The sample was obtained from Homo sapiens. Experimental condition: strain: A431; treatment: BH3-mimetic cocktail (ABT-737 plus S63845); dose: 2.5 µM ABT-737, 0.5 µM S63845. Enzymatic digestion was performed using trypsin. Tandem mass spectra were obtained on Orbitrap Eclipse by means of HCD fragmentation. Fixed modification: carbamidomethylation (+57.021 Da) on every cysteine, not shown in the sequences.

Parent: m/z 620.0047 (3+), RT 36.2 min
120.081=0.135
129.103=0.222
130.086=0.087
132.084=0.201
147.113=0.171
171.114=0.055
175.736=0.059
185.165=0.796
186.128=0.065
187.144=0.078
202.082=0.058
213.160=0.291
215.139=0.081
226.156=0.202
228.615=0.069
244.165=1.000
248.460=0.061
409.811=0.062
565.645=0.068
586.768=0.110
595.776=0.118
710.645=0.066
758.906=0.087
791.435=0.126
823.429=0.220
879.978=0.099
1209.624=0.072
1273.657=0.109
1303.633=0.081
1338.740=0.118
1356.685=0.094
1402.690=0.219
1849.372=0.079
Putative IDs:
* VLEGLREDM[Oxidation]LETLVPK - 0.90
Mods: oxidation on M9 | Chemical formula: C81H140N20O27S | Theoretical neutral mass: 1856.9918 Da | Precursor error: +0.3 ppm | Explained intensity: 67% | Protein: G-patch domain and KOW motifs-containing protein (GPKOW, Q92917) | Protein positions: 401-416 | Species: Homo sapiens
Assigned peaks: y1 at 147.113, y2 at 244.165, y13++ at 758.906, y14++ at 823.429, y15++ at 879.978, b2 at 213.160, b12 at 1402.690, y1-H2O at 129.103, y1-NH3 at 130.086, y2-H2O at 226.156, a2 at 185.165, internal GL at 171.114, internal TL-CO at 187.144, internal TL at 215.139